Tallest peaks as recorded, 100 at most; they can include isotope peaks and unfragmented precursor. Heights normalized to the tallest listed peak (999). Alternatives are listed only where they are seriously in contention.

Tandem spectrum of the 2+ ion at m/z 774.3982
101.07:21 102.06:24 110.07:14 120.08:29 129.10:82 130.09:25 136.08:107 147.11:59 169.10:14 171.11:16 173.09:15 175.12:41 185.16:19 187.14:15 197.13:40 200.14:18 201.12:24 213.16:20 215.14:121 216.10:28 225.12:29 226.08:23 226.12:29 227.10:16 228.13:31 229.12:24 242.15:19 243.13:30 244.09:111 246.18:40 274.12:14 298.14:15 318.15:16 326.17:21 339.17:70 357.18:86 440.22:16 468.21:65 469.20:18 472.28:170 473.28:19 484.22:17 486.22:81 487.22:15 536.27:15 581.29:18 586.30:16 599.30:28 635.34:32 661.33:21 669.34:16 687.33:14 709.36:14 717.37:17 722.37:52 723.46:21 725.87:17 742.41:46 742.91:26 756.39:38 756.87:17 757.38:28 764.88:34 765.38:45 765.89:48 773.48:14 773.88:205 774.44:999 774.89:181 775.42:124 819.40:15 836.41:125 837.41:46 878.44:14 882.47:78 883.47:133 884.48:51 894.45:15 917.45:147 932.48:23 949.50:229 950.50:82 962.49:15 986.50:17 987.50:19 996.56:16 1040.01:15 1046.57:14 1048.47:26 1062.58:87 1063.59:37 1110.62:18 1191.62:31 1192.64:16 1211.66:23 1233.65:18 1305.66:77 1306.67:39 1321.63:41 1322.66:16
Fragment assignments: 949.50 [y8], 472.28 [y4], 836.41 [y7], 215.14 [a2], 244.09 [int. NE], 136.08 [Y immonium], 1062.58 [y9], 357.18 [b3], 129.10 [y1-H2O], 950.50 [y8 isotope], 486.22 [b4], 1305.66 [y11], 339.17 [b3-H2O], 468.21 [b4-H2O], 147.11 [y1], 722.37 [y6], 765.89 [precursor-NH3(2+)], 837.41 [y7 isotope], 765.38 [precursor-H2O(2+)], 246.18 [y2], 1306.67 [y11 isotope], 635.34 [y5], 1191.62 [y10], 228.13 [int. IN], 243.13 [b2], 225.12 [b2-H2O], 216.10 [int. NE-CO], 599.30 [b5], 130.09 [y1-NH3], 201.12 [int. EV-CO], 229.12 [int. EV], 102.06 [a1], 226.08 [int. NE-H2O], 932.48 [y8-NH3], 473.28 [y4 isotope], 200.14 [int. IN-CO], 581.29 [b5-H2O], 227.10 [int. PE], 487.22 [b4 isotope]
Plausible peptides:
1. EINEILNSYPEVK - 0.99
Calculated mass: 1546.7879 Da | Mass error: -3.9 ppm | Measured neutral mass: 1546.782 Da | Order not shown by the fragments: E1-I2, P10-E11

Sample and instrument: Cleavage enzyme: trypsin. Fragmentation by HCD; spectra measured on Orbitrap Exploris 480.